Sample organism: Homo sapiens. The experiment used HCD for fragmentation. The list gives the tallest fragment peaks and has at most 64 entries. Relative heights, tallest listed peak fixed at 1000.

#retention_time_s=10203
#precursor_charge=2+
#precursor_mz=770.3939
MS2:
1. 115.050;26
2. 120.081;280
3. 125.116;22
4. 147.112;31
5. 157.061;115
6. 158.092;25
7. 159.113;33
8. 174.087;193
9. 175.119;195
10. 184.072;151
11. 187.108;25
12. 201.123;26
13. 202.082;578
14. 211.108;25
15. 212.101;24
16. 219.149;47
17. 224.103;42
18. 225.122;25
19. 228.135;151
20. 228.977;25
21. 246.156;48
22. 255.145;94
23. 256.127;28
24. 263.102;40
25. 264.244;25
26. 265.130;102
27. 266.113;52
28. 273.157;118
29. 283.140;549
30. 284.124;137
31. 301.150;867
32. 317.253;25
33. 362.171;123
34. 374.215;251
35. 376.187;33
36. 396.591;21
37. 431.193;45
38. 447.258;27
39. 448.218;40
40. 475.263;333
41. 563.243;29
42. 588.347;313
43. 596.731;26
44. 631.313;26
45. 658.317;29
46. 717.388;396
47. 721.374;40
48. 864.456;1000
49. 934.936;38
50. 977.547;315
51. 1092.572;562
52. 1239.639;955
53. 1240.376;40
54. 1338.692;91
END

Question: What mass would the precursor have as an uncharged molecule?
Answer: The value is 1538.773 Da, the product of (m/z − 1.00728) and 2.

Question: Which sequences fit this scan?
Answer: NSVFDIFELTGAAR, very strong

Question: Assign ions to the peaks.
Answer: 175.12 = y(1); 246.16 = y(2); 374.22 = y(4); 475.26 = y(5); 588.35 = y(6); 717.39 = y(7); 864.46 = y(8); 977.55 = y(9); 1092.57 = y(10); 1239.64 = y(11); 1338.69 = y(12); 202.08 = b(2); 301.15 = b(3); 448.22 = b(4); 563.24 = b(5); 158.09 = y(1)-NH3; 184.07 = b(2)-H2O; 283.14 = b(3)-H2O; 284.12 = b(3)-NH3; 431.19 = b(4)-NH3; 658.32 = b(6)-H2O; 174.09 = a(2); 273.16 = a(3); 159.11 = SV-CO internal; 187.11 = SV internal; 263.10 = FD internal; 362.17 = VFD internal; 376.19 = FDI internal; 120.08 = Imm-F